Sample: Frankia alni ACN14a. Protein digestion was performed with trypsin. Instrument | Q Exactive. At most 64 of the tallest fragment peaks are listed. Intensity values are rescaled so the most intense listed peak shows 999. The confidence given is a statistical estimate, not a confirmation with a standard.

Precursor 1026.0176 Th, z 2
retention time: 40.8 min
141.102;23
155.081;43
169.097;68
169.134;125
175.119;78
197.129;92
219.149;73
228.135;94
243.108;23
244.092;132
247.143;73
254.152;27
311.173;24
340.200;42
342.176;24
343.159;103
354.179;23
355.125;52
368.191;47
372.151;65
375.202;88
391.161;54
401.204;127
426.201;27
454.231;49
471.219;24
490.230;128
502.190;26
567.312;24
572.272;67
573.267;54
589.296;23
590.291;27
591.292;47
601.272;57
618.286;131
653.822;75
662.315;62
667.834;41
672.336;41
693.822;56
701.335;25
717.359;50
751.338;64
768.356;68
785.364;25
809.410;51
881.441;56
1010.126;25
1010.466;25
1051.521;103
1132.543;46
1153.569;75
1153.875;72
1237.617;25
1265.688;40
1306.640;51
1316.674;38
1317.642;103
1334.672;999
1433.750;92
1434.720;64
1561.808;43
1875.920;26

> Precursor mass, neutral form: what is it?
It is 2050.021 Da, since (m/z − 1.00728) × 2 gives that value.

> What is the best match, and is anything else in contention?
FVQDGAVPSVNQNQIGSYK (prob. 99%)

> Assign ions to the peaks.
internal VP-CO = 169.134; internal VP = 197.129; a2 = 219.149; internal VQ = 228.135; internal NQ = 243.108; internal QD = 244.092; b2 = 247.143; internal VNQ = 342.176; internal VQD = 343.159; internal QDGA = 372.151; b3 = 375.202; y4 = 454.231; b4 = 490.230; y5 = 567.312; a6 = 590.291; b6-NH3 = 601.272; b6 = 618.286; y12++ = 667.834; b7 = 717.359; y7 = 809.410; y9 = 1051.521; y11 = 1237.617; y12-H2O = 1316.674; y12-NH3 = 1317.642; y12 = 1334.672; y13 = 1433.750; y15 = 1561.808

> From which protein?
Type I restriction-modification system, S subunit (FRAAL4993, Q0RFV6), residues 155 to 173.

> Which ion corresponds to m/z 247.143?
m/z 247.143 represents b2, namely the first 2 residues (FV), charge 1+.

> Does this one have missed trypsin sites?
No site was missed.

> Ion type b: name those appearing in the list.
b2, b3, b4, b6 and b7.